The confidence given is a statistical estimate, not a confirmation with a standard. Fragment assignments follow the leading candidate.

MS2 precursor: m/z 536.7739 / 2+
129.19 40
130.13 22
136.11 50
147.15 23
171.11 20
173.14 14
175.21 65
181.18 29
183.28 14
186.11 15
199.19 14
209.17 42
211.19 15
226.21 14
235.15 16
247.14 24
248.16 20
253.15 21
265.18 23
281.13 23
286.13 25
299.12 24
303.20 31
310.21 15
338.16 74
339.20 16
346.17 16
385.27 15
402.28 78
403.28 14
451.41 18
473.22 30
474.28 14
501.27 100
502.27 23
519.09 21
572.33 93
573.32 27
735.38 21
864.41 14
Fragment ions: 175.21 is y1 +R, 303.20 is y2 +Q, 402.28 is y3 +V, 572.33 is y5 +AV, 735.38 is y6 +Y, 864.41 is y7 +E, 209.17 is b2 +(-nh3)-QP, 338.16 is b3 +E, 286.13 is y2-NH3, 385.27 is y3-NH3, 181.18 is a2, 310.21 is a3, 501.27 is y4 or b4, 136.11 is Imm-Y, 403.28 is y3 isotope, 573.32 is y5 isotope
Best match: (-nh3)-QPEYAVVQR
Estimated probability: 99%
Calculated mass: 1071.5349 Da
Precursor mass error: -1.5 ppm
Explained intensity: 59%
Bond coverage: 6 of 8
Source protein: Neuronal cell adhesion molecule (Nrcam, Q810U4)
Protein positions: 545-553
Observed mass: 1071.533 Da
Residues the ladder does not order: Q1-P2, A5-V6

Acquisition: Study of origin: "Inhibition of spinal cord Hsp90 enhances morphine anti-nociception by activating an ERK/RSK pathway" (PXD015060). Taxonomy: Mus musculus. Conditions of this sample: material: spinal cord lysate; extract: SDS-PAGE gel slice, in-gel trypsin digest. Instrument = Orbitrap Fusion Lumos. The fragment scans are low resolution (about ±0.5 m/z).